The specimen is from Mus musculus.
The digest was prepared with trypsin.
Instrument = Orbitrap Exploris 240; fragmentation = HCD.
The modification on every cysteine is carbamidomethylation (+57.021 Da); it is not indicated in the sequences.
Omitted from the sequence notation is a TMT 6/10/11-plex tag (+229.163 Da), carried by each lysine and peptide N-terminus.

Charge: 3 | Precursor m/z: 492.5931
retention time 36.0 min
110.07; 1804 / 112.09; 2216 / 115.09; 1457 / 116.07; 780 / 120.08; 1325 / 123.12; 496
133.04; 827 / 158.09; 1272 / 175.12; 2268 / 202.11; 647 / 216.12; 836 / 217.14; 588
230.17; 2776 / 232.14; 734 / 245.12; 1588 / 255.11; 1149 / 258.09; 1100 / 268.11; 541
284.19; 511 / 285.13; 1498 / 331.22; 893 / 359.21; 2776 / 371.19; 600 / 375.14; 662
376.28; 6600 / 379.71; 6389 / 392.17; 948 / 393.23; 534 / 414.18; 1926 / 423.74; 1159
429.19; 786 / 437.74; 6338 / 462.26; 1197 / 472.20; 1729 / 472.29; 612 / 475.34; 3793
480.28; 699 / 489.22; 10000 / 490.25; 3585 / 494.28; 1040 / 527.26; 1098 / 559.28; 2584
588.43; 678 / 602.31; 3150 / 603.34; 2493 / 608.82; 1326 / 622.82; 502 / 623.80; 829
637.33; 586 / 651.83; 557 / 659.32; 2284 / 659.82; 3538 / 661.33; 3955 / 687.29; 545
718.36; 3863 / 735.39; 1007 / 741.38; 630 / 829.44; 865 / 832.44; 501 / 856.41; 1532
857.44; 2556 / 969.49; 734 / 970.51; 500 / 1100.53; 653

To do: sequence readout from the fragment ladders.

Precursor (3+) at m/z 492.5931: neutral mass 1474.757 Da.

y series (read from the C-terminus; start 19.018, water plus a proton):
y1 175.12: +156.10 = R
y2 232.14: +57.02 = G
y3 392.17: +160.03 = C(+57.02)
y4 489.22: +97.05 = P
y5 602.31: +113.09 = L/I
From the end of the y ladder to the whole peptide (MH+): 873.45 = an unassigned stretch

b series read N-terminus first; origin at a proton (1.007):
b1 359.21: +358.20 = E with the terminal +229.16
b2 490.25: +131.04 = M
b3 603.34: +113.09 = L/I
b4 718.36: +115.02 = D

Joining the ladders at b 718.36 and y 602.31: 156.10 = R

This spectrum was matched to EMIDRIPCGR, which has a computed mass of 1474.759 Da. The masses do not tell L from I, so that choice is not read from the ladders.

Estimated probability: 99%
What each peak is:
- imm R-NH3, 112.09
- imm C(cam), 133.04
- y1-NH3, 158.09
- y1, 175.12
- cleaved tag, 230.17
- y2, 232.14
- y4++, 245.12
- int(PC), 258.09
- a1, 331.22
- b1, 359.21
- y6-NH3++, 371.19
- y3-NH3, 375.14
- y6++, 379.71
- y3, 392.17
- b5++, 437.74
- a2, 462.26
- y4-NH3, 472.20
- y4, 489.22
- b2, 490.25
- b6++, 494.28
- y9++, 559.28
- y5, 602.31
- b3, 603.34
- b8++, 622.82
- b4, 718.36
- y6-NH3, 741.38
- y7-NH3, 856.41
- b5-NH3, 857.44
- y8-NH3, 969.49
- y9-NH3, 1100.53